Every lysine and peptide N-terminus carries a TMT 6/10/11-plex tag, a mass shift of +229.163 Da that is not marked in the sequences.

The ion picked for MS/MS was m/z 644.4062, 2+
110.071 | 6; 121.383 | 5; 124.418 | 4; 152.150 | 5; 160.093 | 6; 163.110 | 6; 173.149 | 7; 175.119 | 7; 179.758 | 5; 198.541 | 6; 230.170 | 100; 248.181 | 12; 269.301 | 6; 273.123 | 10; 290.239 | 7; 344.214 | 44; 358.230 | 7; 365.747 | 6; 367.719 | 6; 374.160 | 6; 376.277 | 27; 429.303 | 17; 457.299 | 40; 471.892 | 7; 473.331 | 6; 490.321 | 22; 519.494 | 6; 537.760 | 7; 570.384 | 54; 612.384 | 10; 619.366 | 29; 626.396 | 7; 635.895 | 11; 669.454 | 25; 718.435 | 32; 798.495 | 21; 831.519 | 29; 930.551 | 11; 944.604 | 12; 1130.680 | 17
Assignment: NLLVENK, 99%
Modified residues: only the fixed ones
Molecular formula: C52[13C]8H104N12[15N]2O16
Precursor mass error: +1.1 ppm
Intensity explained: 71%
Bond coverage: 6 of 6
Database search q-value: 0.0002
Protein match: Pre-mRNA-splicing factor 18 (LOC119876849, A0A8C0RL20)
Taxon: Canis lupus
Residues the ladder does not order: none
Peak assignments: 230.170 [whole tag], 570.384 [b3], 344.214 [b1], 457.299 [b2], 718.435 [y4], 619.366 [y3], 831.519 [y5], 376.277 [y1], 669.454 [b4], 490.321 [y2], 798.495 [b5], 429.303 [a2], 944.604 [y6], 635.895 [precursor-NH3++]

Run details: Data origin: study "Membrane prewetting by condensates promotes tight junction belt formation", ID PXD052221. The sample was sourced from Canis lupus familiaris. Experimental condition: strain: MDCK-II. The enzyme used for digestion was trypsin. Run on Orbitrap Fusion Lumos.